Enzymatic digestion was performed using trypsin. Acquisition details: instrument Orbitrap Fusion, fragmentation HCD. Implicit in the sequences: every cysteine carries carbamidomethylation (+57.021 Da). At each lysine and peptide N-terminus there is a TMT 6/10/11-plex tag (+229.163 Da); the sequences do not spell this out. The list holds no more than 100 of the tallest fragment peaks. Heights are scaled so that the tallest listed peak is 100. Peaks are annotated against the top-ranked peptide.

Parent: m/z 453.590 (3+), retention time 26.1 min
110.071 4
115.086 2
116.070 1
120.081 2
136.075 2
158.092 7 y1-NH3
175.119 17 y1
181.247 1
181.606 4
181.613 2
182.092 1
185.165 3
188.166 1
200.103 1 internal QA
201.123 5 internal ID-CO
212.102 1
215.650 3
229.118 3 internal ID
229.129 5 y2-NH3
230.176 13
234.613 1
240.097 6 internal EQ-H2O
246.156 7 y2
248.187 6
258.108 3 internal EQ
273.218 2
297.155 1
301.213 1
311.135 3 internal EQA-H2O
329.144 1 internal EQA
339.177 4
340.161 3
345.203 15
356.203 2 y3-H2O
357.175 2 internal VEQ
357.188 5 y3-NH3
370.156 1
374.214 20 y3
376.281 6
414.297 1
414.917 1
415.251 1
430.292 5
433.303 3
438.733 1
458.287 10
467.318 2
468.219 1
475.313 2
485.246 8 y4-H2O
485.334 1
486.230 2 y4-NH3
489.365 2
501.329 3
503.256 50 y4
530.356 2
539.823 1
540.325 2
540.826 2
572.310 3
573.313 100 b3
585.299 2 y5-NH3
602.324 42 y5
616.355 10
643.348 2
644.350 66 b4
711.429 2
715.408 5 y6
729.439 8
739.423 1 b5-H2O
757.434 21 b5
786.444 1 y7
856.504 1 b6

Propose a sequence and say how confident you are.
#1 DIDALVEQAR, probability 0.99

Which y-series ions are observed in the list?
y1, y2, y3, y4, y5, y6 and y7.

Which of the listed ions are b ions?
b3, b4, b5 and b6.

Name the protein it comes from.
Uncharacterized protein YbeL (ybeL, P0AAU1), residues 25 to 34.